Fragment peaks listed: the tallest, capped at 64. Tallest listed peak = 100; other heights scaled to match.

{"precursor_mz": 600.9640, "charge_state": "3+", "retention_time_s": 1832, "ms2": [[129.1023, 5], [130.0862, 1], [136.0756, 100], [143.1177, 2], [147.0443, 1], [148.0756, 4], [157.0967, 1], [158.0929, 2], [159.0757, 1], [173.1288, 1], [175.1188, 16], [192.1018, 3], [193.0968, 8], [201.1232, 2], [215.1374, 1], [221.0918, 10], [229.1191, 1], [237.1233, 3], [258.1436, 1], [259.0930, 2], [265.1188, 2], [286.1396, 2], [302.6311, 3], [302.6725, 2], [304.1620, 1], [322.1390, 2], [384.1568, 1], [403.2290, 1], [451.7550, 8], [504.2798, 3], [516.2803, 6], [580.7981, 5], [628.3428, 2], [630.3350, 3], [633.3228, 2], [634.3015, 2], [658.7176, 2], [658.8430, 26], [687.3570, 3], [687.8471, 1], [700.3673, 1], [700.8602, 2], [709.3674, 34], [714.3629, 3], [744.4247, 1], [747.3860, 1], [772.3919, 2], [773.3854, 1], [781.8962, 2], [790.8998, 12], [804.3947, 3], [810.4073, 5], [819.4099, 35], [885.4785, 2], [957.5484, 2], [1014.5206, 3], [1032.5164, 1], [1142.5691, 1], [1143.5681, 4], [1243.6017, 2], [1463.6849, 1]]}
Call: YGYTGVEEIRETVER
Posterior probability: 99%
Elemental formula: C78H121N21O28
Explained intensity: 88%
Protein: Lysosomal alpha glucosidase (EmuJ_000141000, A0A077RD32)
Position in protein: 335-349
Organism: Echinococcus multilocularis
Observed mass: 1799.870 Da
Order not fixed by the main ion series: I9-R10
Fragment ions: 129.1023 = int. GV-CO, 136.0756 = Y immonium, 157.0967 = int. GV, 158.0929 = y1-NH3, 159.0757 = int. TG, 173.1288 = int. TV-CO, 175.1188 = y1, 193.0968 = a2, 201.1232 = int. TV, 221.0918 = b2, 229.1191 = int. VE, 237.1233 = int. YT-CO, 258.1436 = int. TGV, 259.0930 = int. EE, 265.1188 = int. YT, 286.1396 = int. GVE, 304.1620 = y2, 322.1390 = int. GYT, 384.1568 = b3, 403.2290 = y3, 451.7550 = y7(2+), 504.2798 = y4, 516.2803 = y8(2+), 580.7981 = y9(2+), 630.3350 = y10(2+), 633.3228 = y5, 658.8430 = y11(2+), 700.3673 = y12-H2O(2+), 700.8602 = y12-NH3(2+), 709.3674 = y12(2+), 772.3919 = y6-NH3, 781.8962 = y13-H2O(2+), 790.8998 = y13(2+), 810.4073 = y14-H2O(2+), 819.4099 = y14(2+), 885.4785 = y7-NH3, 1014.5206 = y8-NH3, 1142.5691 = y9-H2O, 1143.5681 = y9-NH3

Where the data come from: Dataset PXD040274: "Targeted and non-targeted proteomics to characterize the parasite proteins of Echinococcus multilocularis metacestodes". The biological source of the sample is Echinococcus multilocularis. Sample details: material: metacestode vesicle tissue; method: nanoLC C18, Q Exactive, data-dependent label-free. The peptides result from digestion with trypsin. The method of fragmentation was HCD.